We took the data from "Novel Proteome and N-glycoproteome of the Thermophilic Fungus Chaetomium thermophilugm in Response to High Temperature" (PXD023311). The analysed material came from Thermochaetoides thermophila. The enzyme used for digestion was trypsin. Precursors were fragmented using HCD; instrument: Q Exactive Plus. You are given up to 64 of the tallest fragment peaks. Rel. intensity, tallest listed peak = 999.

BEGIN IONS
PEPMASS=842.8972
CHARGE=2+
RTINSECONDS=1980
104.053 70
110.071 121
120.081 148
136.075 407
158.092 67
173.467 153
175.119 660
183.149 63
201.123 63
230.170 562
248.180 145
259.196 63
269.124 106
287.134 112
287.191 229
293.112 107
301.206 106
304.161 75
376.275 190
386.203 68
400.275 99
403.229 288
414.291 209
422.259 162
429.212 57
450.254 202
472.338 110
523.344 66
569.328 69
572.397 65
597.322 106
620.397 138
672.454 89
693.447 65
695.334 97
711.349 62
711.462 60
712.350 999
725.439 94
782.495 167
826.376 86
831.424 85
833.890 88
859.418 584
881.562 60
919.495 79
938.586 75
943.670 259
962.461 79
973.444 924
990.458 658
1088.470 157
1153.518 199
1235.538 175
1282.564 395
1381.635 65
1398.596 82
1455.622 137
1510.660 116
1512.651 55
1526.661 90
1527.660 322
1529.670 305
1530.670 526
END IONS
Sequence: [+229.1629]-GYFDFMYEVER, 99%
Modifications: a TMT 6/10/11-plex tag on the N-terminus
Precursor error: -0.4 ppm
Bonds covered: 10 of 10
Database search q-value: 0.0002
Protein match: Eukaryotic translation initiation factor 3 subunit I (TIF34, G0S9H3)
Species: Chaetomium thermophilum
Measured neutral mass: 1683.780 Da
Residues whose order the peaks leave open: none
Peak identities: {"104.053": "M immonium", "120.081": "F immonium", "136.075": "Y immonium", "158.092": "y1-NH3", "175.119": "y1", "230.170": "whole tag", "259.196": "a1", "287.134": "y2-NH3", "287.191": "b1", "293.112": "internal YE", "304.161": "y2", "386.203": "y3-NH3", "403.229": "y3", "422.259": "a2", "450.254": "b2", "569.328": "a3", "597.322": "b3", "695.334": "y5", "712.350": "b4", "826.376": "y6", "831.424": "a5", "833.890": "precursor-H2O²⁺", "859.418": "b5", "962.461": "a6", "973.444": "y7", "990.458": "b6", "1088.470": "y8", "1153.518": "b7", "1235.538": "y9", "1282.564": "b8", "1381.635": "b9", "1398.596": "y10", "1510.660": "b10"}